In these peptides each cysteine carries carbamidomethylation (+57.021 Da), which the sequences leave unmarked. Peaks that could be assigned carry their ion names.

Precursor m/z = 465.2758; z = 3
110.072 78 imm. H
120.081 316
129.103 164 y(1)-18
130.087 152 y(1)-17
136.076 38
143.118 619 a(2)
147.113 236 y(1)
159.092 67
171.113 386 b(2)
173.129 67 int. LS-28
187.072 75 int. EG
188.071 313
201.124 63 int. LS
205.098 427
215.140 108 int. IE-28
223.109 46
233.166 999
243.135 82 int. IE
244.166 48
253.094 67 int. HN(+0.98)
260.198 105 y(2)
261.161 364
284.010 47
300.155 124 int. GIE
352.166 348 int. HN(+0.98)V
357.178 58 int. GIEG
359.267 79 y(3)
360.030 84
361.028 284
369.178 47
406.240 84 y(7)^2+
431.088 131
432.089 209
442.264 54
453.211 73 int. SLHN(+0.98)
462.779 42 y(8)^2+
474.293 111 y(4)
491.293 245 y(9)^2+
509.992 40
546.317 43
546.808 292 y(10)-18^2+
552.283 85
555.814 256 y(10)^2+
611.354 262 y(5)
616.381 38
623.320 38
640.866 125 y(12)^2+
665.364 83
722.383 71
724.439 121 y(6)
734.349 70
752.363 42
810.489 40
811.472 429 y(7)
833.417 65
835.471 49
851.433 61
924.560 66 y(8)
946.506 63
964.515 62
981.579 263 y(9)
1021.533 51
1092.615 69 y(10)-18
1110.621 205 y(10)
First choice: LGIEGLSLHN(+0.98)VLK
Probability: 99%
Other candidates: n/a
Molecular formula: C63H108N16O19
Precursor mass error: +5.7 ppm
Matched intensity: 56%
Backbone bonds with an ion: 12 of 12
Residues whose order the peaks leave open: none

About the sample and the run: The origin of the sample is Homo sapiens. Proteins were cut into peptides with trypsin. Fragmented by HCD.